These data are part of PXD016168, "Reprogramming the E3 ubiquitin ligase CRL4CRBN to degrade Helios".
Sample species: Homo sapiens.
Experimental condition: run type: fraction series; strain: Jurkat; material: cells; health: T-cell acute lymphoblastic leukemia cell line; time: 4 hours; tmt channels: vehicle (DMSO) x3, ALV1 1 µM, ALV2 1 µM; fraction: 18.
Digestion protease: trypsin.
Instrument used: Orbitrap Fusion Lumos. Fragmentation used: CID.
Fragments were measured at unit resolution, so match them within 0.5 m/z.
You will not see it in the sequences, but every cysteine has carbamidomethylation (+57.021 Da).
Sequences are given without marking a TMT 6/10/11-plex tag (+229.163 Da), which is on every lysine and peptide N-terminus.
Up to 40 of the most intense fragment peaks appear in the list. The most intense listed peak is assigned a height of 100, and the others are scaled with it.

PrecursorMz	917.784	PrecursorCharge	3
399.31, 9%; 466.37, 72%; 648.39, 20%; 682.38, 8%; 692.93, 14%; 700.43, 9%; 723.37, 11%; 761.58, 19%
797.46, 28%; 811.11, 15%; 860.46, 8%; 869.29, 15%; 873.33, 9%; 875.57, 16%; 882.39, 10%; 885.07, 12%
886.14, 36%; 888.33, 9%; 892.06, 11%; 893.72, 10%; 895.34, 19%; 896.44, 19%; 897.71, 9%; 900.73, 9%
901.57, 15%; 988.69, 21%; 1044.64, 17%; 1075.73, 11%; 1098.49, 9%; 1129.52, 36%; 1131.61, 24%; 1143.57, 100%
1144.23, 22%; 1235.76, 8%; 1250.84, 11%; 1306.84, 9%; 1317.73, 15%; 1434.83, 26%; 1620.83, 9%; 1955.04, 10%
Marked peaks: 466.37 (y4), 700.43 (y6), 797.46 (y7), 399.31 (y7++), 1044.64 (y9), 1131.61 (y10), 1317.73 (y11), 723.37 (y13++), 882.39 (y16++), 648.39 (b4), 761.58 (b5), 875.57 (b7), 988.69 (b8), 1075.73 (b9), 1235.76 (b10), 1306.84 (b11), 1434.83 (b13), 1620.83 (b14), 811.11 (b14++), 1955.04 (b17), 1143.57 (b20++), 682.38 (b12++ or y6-H2O)
What it could be: {"EAFALGGLSCAGAWSSCPPHPPPR": "very strong"}
PTMs: only the fixed ones; Explained intensity: 63%; Backbone bonds with an ion: 13 of 23; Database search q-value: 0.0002; Precursor neutral mass: 2750.330 Da